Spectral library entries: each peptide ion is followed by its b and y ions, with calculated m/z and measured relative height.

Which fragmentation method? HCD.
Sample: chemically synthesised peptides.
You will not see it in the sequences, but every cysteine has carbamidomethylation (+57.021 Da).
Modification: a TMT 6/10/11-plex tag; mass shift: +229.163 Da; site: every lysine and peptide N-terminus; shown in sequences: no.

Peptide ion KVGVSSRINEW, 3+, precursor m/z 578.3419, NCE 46
205.097 46 y1
294.218 51 b1++
343.752 22 b2++
372.263 100 b3++
421.797 71 b4++
465.313 95 b5++
508.829 56 b6++
524.265 22 y9++
587.428 34 b1
686.497 15 b2
717.368 8 y5
743.518 17 b3
804.400 19 y6
842.586 15 b4
891.432 27 y7
929.618 5 b5
990.500 8 y8
1016.650 5 b6
1047.522 39 y9
1146.590 37 y10

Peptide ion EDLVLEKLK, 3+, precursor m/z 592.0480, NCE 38
359.213 31 b1
376.276 59 y1
423.812 45 y3++
474.240 100 b2
488.334 16 y4++
489.360 32 y2
544.876 37 y5++
587.324 43 b3
594.410 24 y6++
643.392 31 b7++
650.952 64 y7++
686.392 39 b4
699.934 18 b8++
708.466 24 y8++
799.476 21 b5
846.618 8 y3
928.519 16 b6
975.660 6 y4
1088.744 7 y5
1187.813 2 y6

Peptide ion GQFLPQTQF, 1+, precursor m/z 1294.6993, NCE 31
287.192 4 b1
415.250 16 b2
562.319 71 b3
620.304 18 y5
675.403 100 b4
733.388 3 y6
900.514 17 b6
1001.562 10 b7
1129.620 9 b8